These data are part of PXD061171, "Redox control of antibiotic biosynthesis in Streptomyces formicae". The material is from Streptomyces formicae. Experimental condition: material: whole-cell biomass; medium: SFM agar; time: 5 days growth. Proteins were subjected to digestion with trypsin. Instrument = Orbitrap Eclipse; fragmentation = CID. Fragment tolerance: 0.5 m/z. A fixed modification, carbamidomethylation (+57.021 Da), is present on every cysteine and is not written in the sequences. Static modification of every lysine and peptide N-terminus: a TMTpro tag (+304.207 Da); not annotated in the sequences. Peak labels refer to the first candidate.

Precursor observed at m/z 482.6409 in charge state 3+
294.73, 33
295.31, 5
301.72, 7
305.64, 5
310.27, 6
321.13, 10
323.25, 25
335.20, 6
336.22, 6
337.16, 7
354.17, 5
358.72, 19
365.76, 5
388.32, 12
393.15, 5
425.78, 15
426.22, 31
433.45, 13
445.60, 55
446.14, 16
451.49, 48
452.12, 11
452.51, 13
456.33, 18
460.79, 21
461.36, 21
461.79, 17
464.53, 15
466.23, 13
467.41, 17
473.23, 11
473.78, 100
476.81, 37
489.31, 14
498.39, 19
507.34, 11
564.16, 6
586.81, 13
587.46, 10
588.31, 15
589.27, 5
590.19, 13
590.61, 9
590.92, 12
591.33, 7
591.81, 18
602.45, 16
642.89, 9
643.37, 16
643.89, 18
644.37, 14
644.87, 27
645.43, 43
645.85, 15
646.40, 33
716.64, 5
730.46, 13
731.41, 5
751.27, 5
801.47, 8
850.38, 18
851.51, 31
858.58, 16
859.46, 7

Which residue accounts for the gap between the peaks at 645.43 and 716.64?
Delta = 71.21; match: alanine (A) (residue mass 71.04).

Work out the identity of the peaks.
y2 2+ (294.73), y4 2+ (358.72), b4 2+ (365.76), y1 (451.49), a2 (461.36), precursor-H2O 3+ (476.81), b2 (489.31), b7 2+ (498.39), y2 (588.31), y2 isotope (589.27), b3 (602.45), y3 (645.43), y4 (716.64), b4 (730.46), b4 isotope (731.41), b5 (801.47), b6 (858.58), b6 isotope (859.46)

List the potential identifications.
ALLQAGHK
Est. probability: 0.99

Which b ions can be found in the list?
b2, b3, b4, b5, b6 and b7.